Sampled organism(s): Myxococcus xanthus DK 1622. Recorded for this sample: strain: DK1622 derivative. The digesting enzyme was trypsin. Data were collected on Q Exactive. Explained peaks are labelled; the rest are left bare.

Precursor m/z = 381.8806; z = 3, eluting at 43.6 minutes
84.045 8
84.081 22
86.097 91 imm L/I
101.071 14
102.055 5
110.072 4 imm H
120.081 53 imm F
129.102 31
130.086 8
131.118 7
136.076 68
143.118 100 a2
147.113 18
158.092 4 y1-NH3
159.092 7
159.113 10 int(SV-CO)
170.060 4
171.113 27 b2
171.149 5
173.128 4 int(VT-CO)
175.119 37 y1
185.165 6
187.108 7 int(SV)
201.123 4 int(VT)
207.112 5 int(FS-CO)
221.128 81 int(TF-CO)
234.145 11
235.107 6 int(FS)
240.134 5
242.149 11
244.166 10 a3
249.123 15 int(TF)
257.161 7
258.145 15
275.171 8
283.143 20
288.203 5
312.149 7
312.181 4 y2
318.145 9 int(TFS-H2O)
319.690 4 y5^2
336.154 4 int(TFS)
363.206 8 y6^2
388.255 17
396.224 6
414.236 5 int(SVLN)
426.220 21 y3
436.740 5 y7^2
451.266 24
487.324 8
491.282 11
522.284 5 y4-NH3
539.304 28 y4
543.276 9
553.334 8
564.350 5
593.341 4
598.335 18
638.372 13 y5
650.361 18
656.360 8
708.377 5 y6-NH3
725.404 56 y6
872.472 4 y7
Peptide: AVTFSVLNHR
Confidence in the match: 99%
Other candidates: n/a
Precursor mass error: +0.3 ppm
Cleavages seen: 8 of 9
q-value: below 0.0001
Protein: ATPase, AAA family (MXAN_4678, Q1D3C9)
Residues: 273-282
Observed mass: 1142.620 Da
Residues the ladder does not order: A1-V2